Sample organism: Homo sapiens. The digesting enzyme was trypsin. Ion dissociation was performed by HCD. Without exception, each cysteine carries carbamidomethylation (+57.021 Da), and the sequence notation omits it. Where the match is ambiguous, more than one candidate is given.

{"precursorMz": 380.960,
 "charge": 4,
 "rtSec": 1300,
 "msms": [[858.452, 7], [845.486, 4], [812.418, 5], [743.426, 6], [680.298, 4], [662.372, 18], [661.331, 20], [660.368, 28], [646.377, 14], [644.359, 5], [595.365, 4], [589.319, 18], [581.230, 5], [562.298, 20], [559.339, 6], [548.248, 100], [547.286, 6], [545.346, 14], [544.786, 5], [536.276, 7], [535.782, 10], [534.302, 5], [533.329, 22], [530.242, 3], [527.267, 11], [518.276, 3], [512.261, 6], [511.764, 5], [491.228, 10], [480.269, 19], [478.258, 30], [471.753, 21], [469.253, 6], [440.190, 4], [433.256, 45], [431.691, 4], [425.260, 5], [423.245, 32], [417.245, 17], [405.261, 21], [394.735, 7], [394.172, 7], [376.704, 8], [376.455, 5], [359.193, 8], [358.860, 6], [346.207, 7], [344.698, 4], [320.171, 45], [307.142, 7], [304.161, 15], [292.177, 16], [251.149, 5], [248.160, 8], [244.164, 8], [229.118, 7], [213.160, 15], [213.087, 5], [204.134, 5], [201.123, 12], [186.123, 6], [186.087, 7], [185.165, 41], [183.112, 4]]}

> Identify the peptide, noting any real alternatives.
RYLENGKDKLER, 99%

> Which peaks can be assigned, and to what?
304.161 is y2 | 417.245 is y3 | 545.346 is y4 | 660.368 is y5 | 394.735 is y6^2+ | 845.486 is y7 | 423.245 is y7^2+ | 480.269 is y8^2+ | 544.786 is y9^2+ | 320.171 is b2 | 433.256 is b3 | 562.298 is b4 | 471.753 is y8-NH3^2+ | 535.782 is y9-H2O^2+ | 536.276 is y9-NH3^2+ | 292.177 is a2 | 405.261 is a3 | 534.302 is a4 | 376.455 is precursor-H2O^4+ | 376.704 is precursor-NH3^4+ | 186.123 is int. GK

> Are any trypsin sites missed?
The sequence shows 3: after R1, K7 and K9.